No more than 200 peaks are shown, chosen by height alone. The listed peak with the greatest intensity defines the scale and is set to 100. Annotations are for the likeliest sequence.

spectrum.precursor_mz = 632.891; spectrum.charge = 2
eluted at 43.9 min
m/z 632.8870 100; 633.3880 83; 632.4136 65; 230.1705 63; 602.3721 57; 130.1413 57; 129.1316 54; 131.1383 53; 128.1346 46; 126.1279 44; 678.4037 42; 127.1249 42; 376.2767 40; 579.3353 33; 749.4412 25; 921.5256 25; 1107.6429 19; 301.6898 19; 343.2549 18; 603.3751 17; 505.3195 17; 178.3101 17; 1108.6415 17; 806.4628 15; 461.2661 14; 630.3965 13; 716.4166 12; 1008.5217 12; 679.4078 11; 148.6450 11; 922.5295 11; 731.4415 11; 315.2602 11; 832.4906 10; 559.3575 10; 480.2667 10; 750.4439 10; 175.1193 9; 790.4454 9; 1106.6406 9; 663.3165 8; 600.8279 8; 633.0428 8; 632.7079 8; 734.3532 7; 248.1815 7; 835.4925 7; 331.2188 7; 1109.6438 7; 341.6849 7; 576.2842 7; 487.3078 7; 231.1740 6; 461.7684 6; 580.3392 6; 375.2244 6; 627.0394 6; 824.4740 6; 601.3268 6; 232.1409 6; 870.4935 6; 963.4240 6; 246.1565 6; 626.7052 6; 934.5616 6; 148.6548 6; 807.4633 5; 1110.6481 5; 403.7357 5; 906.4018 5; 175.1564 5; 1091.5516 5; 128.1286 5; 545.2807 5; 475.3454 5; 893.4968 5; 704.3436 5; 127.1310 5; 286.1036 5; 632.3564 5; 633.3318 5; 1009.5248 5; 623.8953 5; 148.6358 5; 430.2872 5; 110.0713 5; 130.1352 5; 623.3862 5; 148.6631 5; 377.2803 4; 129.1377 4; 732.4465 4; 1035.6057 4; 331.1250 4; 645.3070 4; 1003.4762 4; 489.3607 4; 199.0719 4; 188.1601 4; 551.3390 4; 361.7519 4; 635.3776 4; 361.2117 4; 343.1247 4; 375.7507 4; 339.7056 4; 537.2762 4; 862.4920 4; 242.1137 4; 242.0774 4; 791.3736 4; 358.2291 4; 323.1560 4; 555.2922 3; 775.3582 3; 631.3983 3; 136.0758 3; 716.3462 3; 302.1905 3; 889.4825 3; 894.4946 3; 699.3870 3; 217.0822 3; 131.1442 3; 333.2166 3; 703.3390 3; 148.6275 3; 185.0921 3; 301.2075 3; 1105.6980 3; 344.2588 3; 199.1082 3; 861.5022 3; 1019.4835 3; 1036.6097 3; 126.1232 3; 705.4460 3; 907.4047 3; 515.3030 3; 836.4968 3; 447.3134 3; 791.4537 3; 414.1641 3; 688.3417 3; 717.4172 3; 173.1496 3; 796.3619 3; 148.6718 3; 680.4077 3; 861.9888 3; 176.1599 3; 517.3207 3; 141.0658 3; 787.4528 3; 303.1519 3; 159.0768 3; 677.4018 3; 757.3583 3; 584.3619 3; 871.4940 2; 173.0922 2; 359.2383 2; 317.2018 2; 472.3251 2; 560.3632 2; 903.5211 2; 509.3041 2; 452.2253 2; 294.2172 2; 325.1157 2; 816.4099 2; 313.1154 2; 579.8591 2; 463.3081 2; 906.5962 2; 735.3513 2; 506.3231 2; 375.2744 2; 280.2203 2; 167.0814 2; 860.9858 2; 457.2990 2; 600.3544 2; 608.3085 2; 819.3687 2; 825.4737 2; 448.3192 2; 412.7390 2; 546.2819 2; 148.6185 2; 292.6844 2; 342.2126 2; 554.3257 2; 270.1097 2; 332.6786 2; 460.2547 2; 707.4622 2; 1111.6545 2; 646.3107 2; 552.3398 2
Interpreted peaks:
  376.2767 y1 +K[+229.1629]
  475.3454 y2 +V
  635.3776 y3 +C[+57.0215]
  835.4925 y5 +SL
  934.5616 y6 +V
  331.2188 b1 +[+229.1629]-T
  430.2872 b2 +V
  517.3207 b3 +S
  731.4415 y4-NH3
  632.8870 p++
  230.1705 tag ion
  126.1232 reporter
  126.1279 reporter
  127.1249 reporter
  127.1310 reporter
  128.1286 reporter
  128.1346 reporter
  129.1316 reporter
  129.1377 reporter
  130.1352 reporter
  130.1413 reporter
  131.1383 reporter
  131.1442 reporter
  231.1740 tag ion M+1
  377.2803 y1 M+1
  633.3880 p++ M+1
  732.4465 y4-NH3 M+1
  836.4968 y5 M+1
Suggested sequence: [+229.1629]-TVSLC[+57.0215]VK[+229.1629]
Reliability: 90%
PTMs: a TMT 6/10/11-plex tag on the N-terminus, carbamidomethylation on C5 and a TMT 6/10/11-plex tag on K7
Molecular formula: C50[13C]8H103N11[15N]2O15S
Intensity explained: 39%
Cleavages seen: 6 of 6
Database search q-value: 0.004
Precursor neutral mass: 1263.767 Da
Order not fixed by the main ion series: none
Probably co-isolated: [+229.1629]-SYVVAGSDTANPEK[+229.1629] (3+, m/z 632.68): b2 480.2667, y2 505.3195, b3 579.3353, y3 602.3721, b4 678.4037, y4 716.4166, b5 749.4412, y5 787.4528, b6 806.4628, b7 893.4968, b8 1008.5217

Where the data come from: Source species: Arabidopsis thaliana. Experimental condition: strain: Col-4; material: seedlings; genotype: wild type; medium: half-strength Murashige and Skoog, 1% sucrose, agar; fraction: 5. The proteins were cleaved with trypsin. Instrument: Orbitrap Fusion Lumos, HCD.